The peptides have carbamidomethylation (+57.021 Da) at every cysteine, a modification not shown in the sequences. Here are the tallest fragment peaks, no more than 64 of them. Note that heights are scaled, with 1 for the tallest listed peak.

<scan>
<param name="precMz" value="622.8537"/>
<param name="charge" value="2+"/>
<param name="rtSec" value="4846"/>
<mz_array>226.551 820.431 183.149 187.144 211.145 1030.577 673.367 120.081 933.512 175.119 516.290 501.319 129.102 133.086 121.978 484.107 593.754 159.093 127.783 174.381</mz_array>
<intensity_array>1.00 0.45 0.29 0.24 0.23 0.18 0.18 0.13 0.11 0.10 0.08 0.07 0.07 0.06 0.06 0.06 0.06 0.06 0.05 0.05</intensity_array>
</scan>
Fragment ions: y1 at 175.12, y4 at 501.32, y6 at 673.37, y7 at 820.43, y8 at 933.51, y9 at 1030.58, a2 at 187.14, internal LP-CO at 183.15, internal LP at 211.15, imm(F) at 120.08
Best candidate: TLPLFGDINVR
ID confidence: secure
Modified residues: none
Chemical formula: C57H93N15O16
Calculated monoisotopic mass: 1243.6925 Da
Bond coverage: 6 of 10

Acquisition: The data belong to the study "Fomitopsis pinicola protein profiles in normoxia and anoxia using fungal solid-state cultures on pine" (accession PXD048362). In terms of species, the sample is from Fomitopsis pinicola. Protein digestion was performed with trypsin. Analysis was carried out on Orbitrap Exploris 480.